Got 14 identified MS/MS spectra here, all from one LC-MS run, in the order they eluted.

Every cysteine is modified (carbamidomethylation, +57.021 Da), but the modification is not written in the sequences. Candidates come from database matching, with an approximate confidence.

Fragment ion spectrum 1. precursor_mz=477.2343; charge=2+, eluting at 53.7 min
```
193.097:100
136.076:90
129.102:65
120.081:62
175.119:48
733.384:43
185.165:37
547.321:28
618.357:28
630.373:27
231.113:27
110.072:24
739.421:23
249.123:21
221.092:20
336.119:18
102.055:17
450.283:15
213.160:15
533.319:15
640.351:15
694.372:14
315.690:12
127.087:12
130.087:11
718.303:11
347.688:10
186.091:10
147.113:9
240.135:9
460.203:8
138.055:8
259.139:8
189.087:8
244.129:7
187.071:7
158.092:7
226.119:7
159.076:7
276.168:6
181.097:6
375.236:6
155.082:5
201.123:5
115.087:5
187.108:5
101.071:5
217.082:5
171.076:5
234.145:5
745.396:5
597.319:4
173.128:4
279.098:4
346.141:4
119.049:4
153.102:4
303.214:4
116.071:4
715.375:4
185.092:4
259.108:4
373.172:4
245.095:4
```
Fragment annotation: y1 = 175.12 | y2 = 276.17 | y3 = 375.24 | y5 = 547.32 | y6 = 618.36 | y7 = 733.38 | b2 = 221.09 | b3 = 336.12 | y1-NH3 = 158.09 | y2-NH3 = 259.14 | y7-H2O = 715.38 | a2 = 193.10 | AAT-H2O internal = 226.12 | AAT internal = 244.13 | imm. Y = 136.08
Ranking: {"GYDAATVTR": "90%"}
Precursor error: -7.7 ppm; Intensity explained: 41%; Bonds covered: 6 of 8; Taxon: Bordetella bronchiseptica; Neutral mass: 952.454 Da; Order taken from the database: G1-Y2, A5-T6

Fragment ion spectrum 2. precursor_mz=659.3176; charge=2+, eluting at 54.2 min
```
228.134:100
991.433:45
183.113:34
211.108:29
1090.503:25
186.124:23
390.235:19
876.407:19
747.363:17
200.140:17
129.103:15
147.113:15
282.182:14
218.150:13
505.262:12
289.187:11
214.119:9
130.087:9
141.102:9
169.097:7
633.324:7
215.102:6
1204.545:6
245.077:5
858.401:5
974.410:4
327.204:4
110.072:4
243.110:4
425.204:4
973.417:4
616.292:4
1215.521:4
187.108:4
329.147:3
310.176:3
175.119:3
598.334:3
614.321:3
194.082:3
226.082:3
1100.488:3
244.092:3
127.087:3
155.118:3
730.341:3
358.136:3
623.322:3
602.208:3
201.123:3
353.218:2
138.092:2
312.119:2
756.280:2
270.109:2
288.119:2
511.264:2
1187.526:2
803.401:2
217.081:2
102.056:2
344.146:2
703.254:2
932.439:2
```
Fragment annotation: y1 = 147.11 | y2 = 218.15 | y3 = 289.19 | y4 = 390.24 | y5 = 505.26 | y6 = 633.32 | y7 = 747.36 | y8 = 876.41 | y9 = 991.43 | y10 = 1090.50 | y11 = 1204.55 | b2 = 228.13 | b3 = 327.20 | b10 = 1100.49 | y1-H2O = 129.10 | y1-NH3 = 130.09 | y2-NH3 = 201.12 | y6-NH3 = 616.29 | y7-NH3 = 730.34 | y8-H2O = 858.40 | y9-H2O = 973.42 | y9-NH3 = 974.41 | y11-NH3 = 1187.53 | b2-NH3 = 211.11 | b3-NH3 = 310.18 | b4-NH3 = 425.20 | a2 = 200.14 | NV-CO internal = 186.12 | VD-CO internal = 187.11 | NV internal = 214.12 | VD internal = 215.10 | DT internal = 217.08 | EN-H2O internal = 226.08 | NQ internal = 243.11 | EN internal = 244.09 | DE internal = 245.08 | DTA-H2O internal = 270.11 | DTA internal = 288.12 | NVD internal = 329.15 | VDE internal = 344.15 | NQD internal = 358.14 | imm. E = 102.06
Ranking: {"LNVDENQDTAAK": "99%"}
Precursor error: -0.1 ppm; Intensity explained: 80%; Bonds covered: 11 of 11; Taxon: Bordetella bronchiseptica; Neutral mass: 1316.621 Da; Order taken from the database: none

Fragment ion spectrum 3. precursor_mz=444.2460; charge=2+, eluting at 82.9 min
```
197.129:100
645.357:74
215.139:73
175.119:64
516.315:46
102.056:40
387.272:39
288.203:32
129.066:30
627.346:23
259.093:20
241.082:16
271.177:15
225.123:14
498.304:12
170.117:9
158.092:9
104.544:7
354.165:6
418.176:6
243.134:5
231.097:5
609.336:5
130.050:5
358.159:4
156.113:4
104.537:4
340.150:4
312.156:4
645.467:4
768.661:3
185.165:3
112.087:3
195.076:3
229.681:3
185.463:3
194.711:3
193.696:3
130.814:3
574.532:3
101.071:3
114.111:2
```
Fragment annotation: y1 = 175.12 | y2 = 288.20 | y3 = 387.27 | y4 = 516.32 | y5 = 645.36 | b2 = 243.13 | y1-NH3 = 158.09 | y2-NH3 = 271.18 | y4-H2O = 498.30 | y5-H2O = 627.35 | b2-H2O = 225.12 | b3-H2O = 354.17 | a1 = 102.06 | a2 = 215.14 | EE-CO internal = 231.10 | EE-H2O internal = 241.08 | EE internal = 259.09 | EEV-H2O internal = 340.15 | EEV internal = 358.16 | imm. R-NH3 = 112.09
Ranking: {"EIEEVIR": "99%"}
Precursor error: +1.6 ppm; Intensity explained: 71%; Bonds covered: 5 of 6; Taxon: Bordetella bronchiseptica; Neutral mass: 886.477 Da; Order taken from the database: E1-I2

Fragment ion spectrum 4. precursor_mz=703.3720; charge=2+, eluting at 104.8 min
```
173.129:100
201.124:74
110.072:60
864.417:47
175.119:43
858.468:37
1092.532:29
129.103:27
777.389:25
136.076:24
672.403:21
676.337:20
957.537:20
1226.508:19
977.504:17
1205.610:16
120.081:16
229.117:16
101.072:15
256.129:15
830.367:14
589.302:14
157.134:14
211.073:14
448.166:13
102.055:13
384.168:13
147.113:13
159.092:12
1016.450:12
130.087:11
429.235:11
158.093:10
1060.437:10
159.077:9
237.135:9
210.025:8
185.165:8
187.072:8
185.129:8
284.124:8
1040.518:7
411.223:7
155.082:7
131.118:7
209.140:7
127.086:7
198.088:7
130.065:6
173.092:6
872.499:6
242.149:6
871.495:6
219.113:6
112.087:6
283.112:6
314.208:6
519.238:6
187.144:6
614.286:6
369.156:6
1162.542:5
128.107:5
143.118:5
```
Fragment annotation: y1 = 175.12 | y6 = 589.30 | y7 = 676.34 | y8 = 777.39 | y9 = 864.42 | y10 = 977.50 | y11 = 1092.53 | y12 = 1205.61 | b2 = 201.12 | b3 = 314.21 | b4 = 429.24 | y1-NH3 = 158.09 | b4-H2O = 411.22 | a2 = 173.13 | ID internal = 229.12 | imm. Q = 101.07 | imm. R-NH3 = 112.09
Ranking: {"TVIDLSTSGSQAAR": "90%"}
Precursor error: +6.1 ppm; Intensity explained: 45%; Bonds covered: 8 of 13; Taxon: Bordetella bronchiseptica; Neutral mass: 1404.729 Da; Order taken from the database: T1-V2, G9-A13

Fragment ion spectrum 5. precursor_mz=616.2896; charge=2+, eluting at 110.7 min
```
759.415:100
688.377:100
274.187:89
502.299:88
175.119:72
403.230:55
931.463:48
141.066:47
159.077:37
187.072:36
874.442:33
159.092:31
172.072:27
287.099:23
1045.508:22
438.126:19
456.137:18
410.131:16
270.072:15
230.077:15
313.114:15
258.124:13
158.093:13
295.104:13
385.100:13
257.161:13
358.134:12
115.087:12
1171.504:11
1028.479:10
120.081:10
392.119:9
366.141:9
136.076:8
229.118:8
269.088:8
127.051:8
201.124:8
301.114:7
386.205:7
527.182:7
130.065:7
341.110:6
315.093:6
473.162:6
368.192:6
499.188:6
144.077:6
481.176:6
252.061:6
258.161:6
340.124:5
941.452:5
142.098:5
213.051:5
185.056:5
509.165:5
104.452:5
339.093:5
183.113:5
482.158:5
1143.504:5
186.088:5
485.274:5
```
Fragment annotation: y1 = 175.12 | y2 = 274.19 | y3 = 403.23 | y4 = 502.30 | y5 = 688.38 | y6 = 759.42 | y7 = 874.44 | y8 = 931.46 | y9 = 1045.51 | b2 = 187.07 | b3 = 301.11 | b4 = 358.13 | b5 = 473.16 | y1-NH3 = 158.09 | y2-NH3 = 257.16 | y3-NH3 = 386.21 | y4-NH3 = 485.27 | y9-NH3 = 1028.48 | y10-NH3 = 1143.50 | b4-H2O = 340.12 | b4-NH3 = 341.11 | b5-NH3 = 456.14 | a2 = 159.08 | NG-CO internal = 144.08 | NG internal = 172.07 | VE-CO internal = 201.12 | VE internal = 229.12 | DN internal = 230.08 | AW internal = 258.12 | DNG internal = 287.10 | imm. W = 159.09
Ranking: {"ADNGDAWVEVR": "99%"}
Precursor error: +1.4 ppm; Intensity explained: 75%; Bonds covered: 9 of 10; Taxon: Bordetella bronchiseptica; Neutral mass: 1230.565 Da; Order taken from the database: A1-D2

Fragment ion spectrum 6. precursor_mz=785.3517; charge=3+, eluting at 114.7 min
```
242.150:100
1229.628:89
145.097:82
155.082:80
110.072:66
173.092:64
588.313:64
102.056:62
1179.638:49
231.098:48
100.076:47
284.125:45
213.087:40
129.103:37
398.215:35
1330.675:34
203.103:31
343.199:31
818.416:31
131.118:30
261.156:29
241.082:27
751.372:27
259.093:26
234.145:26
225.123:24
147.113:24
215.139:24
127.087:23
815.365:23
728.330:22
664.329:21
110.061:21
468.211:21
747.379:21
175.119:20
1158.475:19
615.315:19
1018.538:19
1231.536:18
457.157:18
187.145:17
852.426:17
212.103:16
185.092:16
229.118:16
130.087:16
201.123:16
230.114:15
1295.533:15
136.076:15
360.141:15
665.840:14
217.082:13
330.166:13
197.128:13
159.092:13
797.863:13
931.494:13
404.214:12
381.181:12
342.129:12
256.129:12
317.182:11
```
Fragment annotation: y1 = 147.11 | y2 = 234.15 | y3 = 381.18 | y4 = 468.21 | y6 = 728.33 | y7 = 815.37 | y10 = 1158.48 | y11 = 1295.53 | y14++ = 797.86 | b2 = 173.09 | y1-H2O = 129.10 | y1-NH3 = 130.09 | y3-CH4SO = 317.18 | y4-CH4SO = 404.21 | y6-CH4SO = 664.33 | y11-CH4SO = 1231.54 | b2-H2O = 155.08 | b3-H2O = 284.13 | a2 = 145.10 | TDI internal = 330.17 | TEE-H2O internal = 342.13 | TEE internal = 360.14 | imm. E = 102.06 | imm. H = 110.07 | imm. Y = 136.08
Ranking: {"ATEETDIVSLHNNDSPYSM[Oxidation]SK": "99%"}
Precursor error: -2.0 ppm; Intensity explained: 40%; Bonds covered: 10 of 20; Taxon: Bordetella bronchiseptica; Neutral mass: 2353.033 Da; Order taken from the database: A1-T2, E3-I7, V8-L10, N12-D14, P16-Y17

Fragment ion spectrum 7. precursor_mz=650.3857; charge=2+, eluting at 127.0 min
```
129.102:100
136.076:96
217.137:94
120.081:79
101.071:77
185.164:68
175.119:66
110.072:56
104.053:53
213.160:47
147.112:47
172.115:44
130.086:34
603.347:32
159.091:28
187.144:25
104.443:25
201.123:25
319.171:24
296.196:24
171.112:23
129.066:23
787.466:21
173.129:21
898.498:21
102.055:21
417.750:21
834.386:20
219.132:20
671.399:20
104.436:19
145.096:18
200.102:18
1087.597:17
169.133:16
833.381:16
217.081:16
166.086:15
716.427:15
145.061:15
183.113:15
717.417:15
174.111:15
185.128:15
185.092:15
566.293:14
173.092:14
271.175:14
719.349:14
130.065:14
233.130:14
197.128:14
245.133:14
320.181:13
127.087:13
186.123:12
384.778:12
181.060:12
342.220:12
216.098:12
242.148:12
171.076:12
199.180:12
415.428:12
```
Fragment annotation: y1 = 147.11 | y7 = 603.35 | y8 = 716.43 | y9 = 787.47 | y12 = 1087.60 | b2 = 213.16 | y1-H2O = 129.10 | y1-NH3 = 130.09 | y10-NH3 = 898.50 | b3-H2O = 296.20 | a2 = 185.16 | imm. Q = 101.07
Ranking: {"VLTAQALGGTGALK": "90%"}
Precursor error: +0.8 ppm; Intensity explained: 29%; Bonds covered: 5 of 13; Taxon: Bordetella bronchiseptica; Neutral mass: 1298.757 Da; Order taken from the database: V1-L2, T3-Q5, G8-L13

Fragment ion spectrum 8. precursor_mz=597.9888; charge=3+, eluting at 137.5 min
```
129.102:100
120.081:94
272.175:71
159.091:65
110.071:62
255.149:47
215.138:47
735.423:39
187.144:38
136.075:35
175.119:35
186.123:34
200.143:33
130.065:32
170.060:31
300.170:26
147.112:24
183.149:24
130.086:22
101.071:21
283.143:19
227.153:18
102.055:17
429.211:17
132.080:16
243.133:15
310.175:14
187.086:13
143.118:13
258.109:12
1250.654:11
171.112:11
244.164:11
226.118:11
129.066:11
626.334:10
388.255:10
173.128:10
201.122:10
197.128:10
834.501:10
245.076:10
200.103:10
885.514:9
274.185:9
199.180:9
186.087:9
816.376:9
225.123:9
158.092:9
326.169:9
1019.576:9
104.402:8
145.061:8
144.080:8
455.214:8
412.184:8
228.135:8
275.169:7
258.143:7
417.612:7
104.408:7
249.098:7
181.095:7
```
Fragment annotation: y1 = 175.12 | y2 = 274.19 | y6 = 735.42 | y7 = 834.50 | y9 = 1019.58 | y12 = 1250.65 | b2 = 300.17 | b3 = 429.21 | y1-NH3 = 158.09 | a2 = 272.18 | ISG internal = 258.14 | imm. Q = 101.07 | imm. E = 102.06 | imm. H = 110.07 | imm. W = 159.09
Ranking: {"WLEISGSGQVHPQVVR": "99%"}
Precursor error: +1.0 ppm; Intensity explained: 30%; Bonds covered: 8 of 15; Taxon: Bordetella bronchiseptica; Neutral mass: 1790.945 Da; Order taken from the database: W1-L2, S5-S7, G8-Q9, H11-V14

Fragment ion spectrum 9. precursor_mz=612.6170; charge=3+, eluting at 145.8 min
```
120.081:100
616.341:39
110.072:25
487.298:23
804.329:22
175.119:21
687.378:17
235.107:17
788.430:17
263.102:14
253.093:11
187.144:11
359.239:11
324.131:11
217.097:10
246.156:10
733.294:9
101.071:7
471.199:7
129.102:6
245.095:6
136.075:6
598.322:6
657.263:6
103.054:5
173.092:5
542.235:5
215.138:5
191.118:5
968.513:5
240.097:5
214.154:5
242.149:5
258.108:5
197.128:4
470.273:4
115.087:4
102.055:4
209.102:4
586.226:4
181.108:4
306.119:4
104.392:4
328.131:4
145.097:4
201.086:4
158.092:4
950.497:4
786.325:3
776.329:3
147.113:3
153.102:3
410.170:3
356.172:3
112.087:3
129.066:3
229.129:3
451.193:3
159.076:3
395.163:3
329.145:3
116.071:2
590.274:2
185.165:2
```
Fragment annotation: y1 = 175.12 | y2 = 246.16 | y3 = 359.24 | y4 = 487.30 | y5 = 616.34 | y6 = 687.38 | y7 = 788.43 | b2 = 263.10 | b3 = 410.17 | b6 = 733.29 | b7 = 804.33 | b8++ = 451.19 | y1-NH3 = 158.09 | y2-NH3 = 229.13 | y4-NH3 = 470.27 | y9-CH4SO = 968.51 | b2-H2O = 245.10 | b7-H2O = 786.33 | a2 = 235.11 | TA-CO internal = 145.10 | TA internal = 173.09 | AH-CO internal = 181.11 | AE internal = 201.09 | AH internal = 209.10 | QI-CO internal = 214.15 | EQ-H2O internal = 240.10 | QI internal = 242.15 | HD internal = 253.09 | EQ internal = 258.11 | AHD internal = 324.13 | AEQ internal = 329.15 | FAH internal = 356.17 | DFAH internal = 471.20 | imm. Q = 101.07 | imm. E = 102.06 | imm. H = 110.07 | imm. R-NH3 = 112.09 | imm. F = 120.08
Ranking: {"FDFAHDAPM[Oxidation]TAEQIAR": "99%"}
Precursor error: -0.9 ppm; Intensity explained: 79%; Bonds covered: 12 of 15; Taxon: Bordetella bronchiseptica; Neutral mass: 1834.829 Da; Order taken from the database: F1-D2, A4-D6

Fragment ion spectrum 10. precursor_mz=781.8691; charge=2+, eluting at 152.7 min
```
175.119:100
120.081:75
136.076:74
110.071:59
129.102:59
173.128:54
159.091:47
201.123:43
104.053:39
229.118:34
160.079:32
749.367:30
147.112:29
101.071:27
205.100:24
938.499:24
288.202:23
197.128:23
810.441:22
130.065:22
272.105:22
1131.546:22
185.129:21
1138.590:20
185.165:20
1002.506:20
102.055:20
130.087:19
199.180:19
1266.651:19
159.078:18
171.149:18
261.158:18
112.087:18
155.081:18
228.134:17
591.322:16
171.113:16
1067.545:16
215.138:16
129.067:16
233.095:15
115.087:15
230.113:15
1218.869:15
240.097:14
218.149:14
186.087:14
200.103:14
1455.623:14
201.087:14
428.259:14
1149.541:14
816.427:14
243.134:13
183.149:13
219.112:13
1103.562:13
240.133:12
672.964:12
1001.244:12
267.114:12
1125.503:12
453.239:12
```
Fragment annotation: y1 = 175.12 | y2 = 288.20 | y7 = 1002.51 | y8 = 1131.55 | b2 = 233.10 | y8-CH4SO = 1067.55 | y9-CH4SO = 1138.59 | y11-CH4SO = 1266.65 | b3-H2O = 272.11 | a2 = 205.10 | GAA internal = 200.10 | TGA internal = 230.11 | imm. Q = 101.07 | imm. E = 102.06 | imm. M = 104.05 | imm. R-NH3 = 112.09 | imm. Y = 136.08
Ranking: {"MTGAAEQYM[Oxidation]YILR": "90%"}
Precursor error: -2.1 ppm; Intensity explained: 32%; Bonds covered: 5 of 12; Taxon: Bordetella bronchiseptica; Neutral mass: 1561.724 Da; Order taken from the database: M1-T2, G3-A5, Q7-I11

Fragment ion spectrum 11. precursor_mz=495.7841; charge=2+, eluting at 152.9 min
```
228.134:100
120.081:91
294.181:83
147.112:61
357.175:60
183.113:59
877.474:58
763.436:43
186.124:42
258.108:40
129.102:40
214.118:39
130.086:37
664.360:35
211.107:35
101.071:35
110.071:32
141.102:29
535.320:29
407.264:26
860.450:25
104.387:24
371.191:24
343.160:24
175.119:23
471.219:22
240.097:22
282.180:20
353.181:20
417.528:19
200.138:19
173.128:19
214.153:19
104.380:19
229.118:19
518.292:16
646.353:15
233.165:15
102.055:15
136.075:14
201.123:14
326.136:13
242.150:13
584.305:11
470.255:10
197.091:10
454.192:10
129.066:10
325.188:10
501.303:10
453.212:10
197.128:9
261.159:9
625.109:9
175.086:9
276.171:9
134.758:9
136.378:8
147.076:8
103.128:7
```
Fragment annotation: y1 = 147.11 | y2 = 294.18 | y3 = 407.26 | y4 = 535.32 | y5 = 664.36 | y6 = 763.44 | y7 = 877.47 | b2 = 228.13 | b5 = 584.31 | y1-H2O = 129.10 | y1-NH3 = 130.09 | y2-H2O = 276.17 | y4-NH3 = 518.29 | y5-H2O = 646.35 | y7-NH3 = 860.45 | b2-NH3 = 211.11 | a2 = 200.14 | NV-CO internal = 186.12 | VE-CO internal = 201.12 | NV internal = 214.12 | QI-CO internal = 214.15 | VE internal = 229.12 | IF-CO internal = 233.17 | EQ-H2O internal = 240.10 | QI internal = 242.15 | EQ internal = 258.11 | IF internal = 261.16 | NVE internal = 343.16 | EQI-H2O internal = 353.18 | VEQ internal = 357.18 | EQI internal = 371.19 | NVEQ internal = 471.22 | imm. Q = 101.07 | imm. E = 102.06 | imm. F = 120.08
Ranking: {"INVEQIFK": "99%"}
Precursor error: -0.9 ppm; Intensity explained: 74%; Bonds covered: 7 of 7; Taxon: Bordetella bronchiseptica; Neutral mass: 989.554 Da; Order taken from the database: none

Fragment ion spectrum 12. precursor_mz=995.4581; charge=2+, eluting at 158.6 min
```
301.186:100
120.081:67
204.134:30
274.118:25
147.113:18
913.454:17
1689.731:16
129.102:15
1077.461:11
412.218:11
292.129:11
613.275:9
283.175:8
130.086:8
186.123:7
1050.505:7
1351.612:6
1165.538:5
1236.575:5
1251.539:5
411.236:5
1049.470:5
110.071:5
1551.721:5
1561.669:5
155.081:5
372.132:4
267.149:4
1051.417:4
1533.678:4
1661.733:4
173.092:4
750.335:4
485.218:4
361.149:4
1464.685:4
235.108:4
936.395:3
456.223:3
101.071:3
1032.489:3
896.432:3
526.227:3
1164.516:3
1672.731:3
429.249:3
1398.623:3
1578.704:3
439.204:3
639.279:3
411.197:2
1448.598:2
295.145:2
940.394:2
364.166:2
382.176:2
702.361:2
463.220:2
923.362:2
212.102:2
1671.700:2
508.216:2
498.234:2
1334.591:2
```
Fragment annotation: y1 = 147.11 | y2 = 204.13 | y3 = 301.19 | y4 = 429.25 | y6 = 702.36 | y8 = 913.45 | y9 = 1050.51 | y10 = 1165.54 | y11 = 1236.58 | y12 = 1351.61 | y13 = 1464.69 | y14 = 1551.72 | b3 = 292.13 | b5 = 526.23 | b9 = 940.39 | b10 = 1077.46 | b13 = 1448.60 | b14 = 1561.67 | b15 = 1689.73 | y1-H2O = 129.10 | y1-NH3 = 130.09 | y2-H2O = 186.12 | y3-H2O = 283.18 | y4-H2O = 411.24 | y4-NH3 = 412.22 | y8-NH3 = 896.43 | b3-H2O = 274.12 | b5-H2O = 508.22 | a5 = 498.23 | a10 = 1049.47 | a14 = 1533.68 | a15 = 1661.73 | PG internal = 155.08 | PN internal = 212.10 | SF internal = 235.11 | FF-CO internal = 267.15 | FF internal = 295.15 | SFF-H2O internal = 364.17 | PNC internal = 372.13 | SFF internal = 382.18 | FSLD internal = 463.22 | PNCL internal = 485.22 | PNCLQ internal = 613.28 | imm. Q = 101.07 | imm. H = 110.07 | imm. F = 120.08
Ranking: {"GSFFSLDADHPNCLQPGK": "99%"}
Precursor error: -1.7 ppm; Intensity explained: 89%; Bonds covered: 14 of 17; Taxon: Bordetella bronchiseptica; Neutral mass: 1988.902 Da; Order taken from the database: G1-F3, P11-N12

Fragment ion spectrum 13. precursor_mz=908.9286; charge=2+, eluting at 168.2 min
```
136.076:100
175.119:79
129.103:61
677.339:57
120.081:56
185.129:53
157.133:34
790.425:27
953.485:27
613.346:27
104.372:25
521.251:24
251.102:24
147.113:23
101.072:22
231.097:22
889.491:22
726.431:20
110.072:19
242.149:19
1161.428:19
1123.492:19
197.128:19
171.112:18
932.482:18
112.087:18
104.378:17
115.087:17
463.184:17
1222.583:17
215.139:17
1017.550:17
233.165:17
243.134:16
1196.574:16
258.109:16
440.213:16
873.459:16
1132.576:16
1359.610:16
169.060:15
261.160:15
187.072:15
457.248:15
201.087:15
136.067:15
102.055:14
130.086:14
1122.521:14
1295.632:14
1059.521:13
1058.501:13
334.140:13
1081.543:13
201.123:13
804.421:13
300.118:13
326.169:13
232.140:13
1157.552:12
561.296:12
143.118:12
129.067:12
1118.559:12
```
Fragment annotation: y1 = 175.12 | y2 = 232.14 | y5 = 521.25 | y7 = 677.34 | y8 = 790.43 | y9 = 953.49 | y10 = 1081.54 | y11 = 1196.57 | b2 = 185.13 | y7-CH4SO = 613.35 | y9-CH4SO = 889.49 | y10-CH4SO = 1017.55 | y11-CH4SO = 1132.58 | y12-CH4SO = 1295.63 | b5-H2O = 440.21 | b10-H2O = 1122.52 | b10-NH3 = 1123.49 | a2 = 157.13 | AEG internal = 258.11 | imm. Q = 101.07 | imm. E = 102.06 | imm. R-NH3 = 112.09 | imm. Y = 136.08
Ranking: {"LAEGSYDQYLGVAM[Oxidation]AGR": "99%"}
Precursor error: -1.9 ppm; Intensity explained: 47%; Bonds covered: 9 of 16; Taxon: Bordetella bronchiseptica; Neutral mass: 1815.843 Da; Order taken from the database: L1-A2, E3-Y6, G11-V12, A13-A15

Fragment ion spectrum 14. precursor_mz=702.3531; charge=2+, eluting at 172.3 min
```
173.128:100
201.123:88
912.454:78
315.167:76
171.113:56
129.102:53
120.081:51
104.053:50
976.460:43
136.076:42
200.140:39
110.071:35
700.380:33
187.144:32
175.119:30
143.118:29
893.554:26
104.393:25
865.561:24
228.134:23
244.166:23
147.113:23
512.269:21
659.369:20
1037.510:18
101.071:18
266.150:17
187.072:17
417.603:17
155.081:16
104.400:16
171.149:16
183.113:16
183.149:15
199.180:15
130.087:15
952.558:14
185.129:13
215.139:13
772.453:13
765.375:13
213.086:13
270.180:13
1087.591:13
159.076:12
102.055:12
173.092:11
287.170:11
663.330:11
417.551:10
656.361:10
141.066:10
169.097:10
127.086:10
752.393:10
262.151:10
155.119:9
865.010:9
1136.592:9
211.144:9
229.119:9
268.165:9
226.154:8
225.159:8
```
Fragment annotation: y1 = 175.12 | y5 = 663.33 | y8 = 976.46 | b2 = 201.12 | b3 = 315.17 | y6-CH4SO = 700.38 | y8-CH4SO = 912.45 | b2-H2O = 183.11 | a2 = 173.13 | a3 = 287.17 | imm. M = 104.05 | imm. F = 120.08
Ranking: {"SLNLPDTPFPM[Oxidation]R": "90%"}
Precursor error: +0.1 ppm; Intensity explained: 39%; Bonds covered: 5 of 11; Taxon: Bordetella bronchiseptica; Neutral mass: 1402.692 Da; Order taken from the database: S1-L2, P5-T7, P8-M11

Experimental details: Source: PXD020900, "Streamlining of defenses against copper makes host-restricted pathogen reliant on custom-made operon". Species of origin: Bordetella bronchiseptica. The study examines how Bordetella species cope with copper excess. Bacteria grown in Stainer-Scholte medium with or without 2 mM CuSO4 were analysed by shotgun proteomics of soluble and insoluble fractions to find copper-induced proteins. The sample: material: cells; medium: Stainer-Scholte medium. The protease here was trypsin. The spectra were recorded on Q Exactive.